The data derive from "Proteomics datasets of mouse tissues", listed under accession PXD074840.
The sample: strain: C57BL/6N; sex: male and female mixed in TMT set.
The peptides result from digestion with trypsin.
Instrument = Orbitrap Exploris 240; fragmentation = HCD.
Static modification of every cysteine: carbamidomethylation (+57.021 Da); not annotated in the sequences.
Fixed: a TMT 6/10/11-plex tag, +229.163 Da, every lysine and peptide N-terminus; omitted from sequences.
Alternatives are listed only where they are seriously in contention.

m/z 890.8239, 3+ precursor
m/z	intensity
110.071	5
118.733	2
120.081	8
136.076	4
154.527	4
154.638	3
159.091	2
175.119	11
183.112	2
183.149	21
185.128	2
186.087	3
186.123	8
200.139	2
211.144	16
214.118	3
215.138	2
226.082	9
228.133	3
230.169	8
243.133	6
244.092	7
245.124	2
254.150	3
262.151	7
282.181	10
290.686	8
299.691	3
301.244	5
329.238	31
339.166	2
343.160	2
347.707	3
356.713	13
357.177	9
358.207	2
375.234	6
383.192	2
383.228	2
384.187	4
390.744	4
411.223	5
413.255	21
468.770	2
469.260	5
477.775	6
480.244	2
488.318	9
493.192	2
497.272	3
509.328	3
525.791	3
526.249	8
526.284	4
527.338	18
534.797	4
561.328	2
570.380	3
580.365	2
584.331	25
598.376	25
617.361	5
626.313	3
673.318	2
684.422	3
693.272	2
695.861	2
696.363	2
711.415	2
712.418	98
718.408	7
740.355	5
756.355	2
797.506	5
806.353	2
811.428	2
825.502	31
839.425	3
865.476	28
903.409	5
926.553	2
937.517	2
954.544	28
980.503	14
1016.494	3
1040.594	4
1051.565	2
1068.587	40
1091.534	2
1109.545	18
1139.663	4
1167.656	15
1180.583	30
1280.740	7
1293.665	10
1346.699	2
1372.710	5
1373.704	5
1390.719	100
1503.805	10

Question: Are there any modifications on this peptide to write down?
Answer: None to report.

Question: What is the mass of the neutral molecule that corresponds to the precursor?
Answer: The value is 2669.450 Da, the product of (m/z − 1.00728) and 3.

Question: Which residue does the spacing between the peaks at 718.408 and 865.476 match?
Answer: Difference 147.068, in line with phenylalanine (F) (residue mass 147.068).

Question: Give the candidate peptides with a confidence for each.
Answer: {"VPTANLENVLPLAEDFTEILSR": "confident"}

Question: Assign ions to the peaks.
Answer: 120.08 = immonium F; 175.12 = y1; 183.15 = int. LP-28; 185.13 = int. LA; 186.09 = int. AN; 186.12 = int. NV-28; 200.14 = int. NL-28; 211.14 = int. LP; 214.12 = int. NV; 215.14 = int. LE-28; 226.08 = int. EN-18; 228.13 = int. NL; 230.17 = tag ion; 243.13 = int. LE; 244.09 = int. EN; 245.12 = y2-17; 262.15 = y2; 282.18 = int. PLA; 301.24 = a1; 329.24 = b1; 339.17 = int. NLE-18; 343.16 = int. ENV; 357.18 = int. NLE; 358.21 = y3-17; 375.23 = y3; 384.19 = int. PTAN; 411.22 = int. PLAE; 488.32 = y4; 493.19 = int. EDFT; 497.27 = int. PTANL; 509.33 = b3-18; 526.25 = int. PLAED; 527.34 = b3; 570.38 = a4; 580.37 = b4-18; 598.38 = b4; 617.36 = y5; 626.31 = int. PTANLE; 673.32 = int. PLAEDF; 684.42 = a5; 695.86 = y12(2+); 696.36 = y12(2+) isotope; 712.42 = b5; 718.41 = y6; 797.51 = a6; 825.50 = b6; 865.48 = y7; 926.55 = a7; 937.52 = b7-17; 954.54 = b7; 980.50 = y8; 1040.59 = a8; 1051.57 = b8-17; 1068.59 = b8; 1091.53 = y9-18; 1109.55 = y9; 1139.66 = a9; 1167.66 = b9; 1180.58 = y10; 1280.74 = b10; 1293.67 = y11; 1372.71 = y12-18; 1373.70 = y12-17; 1390.72 = y12; 1503.81 = y13

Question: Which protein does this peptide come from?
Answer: Vitamin D-binding protein (Gc, P21614), residues 243 to 264.

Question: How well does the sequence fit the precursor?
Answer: Expected m/z 890.8232; deviation +0.7 ppm.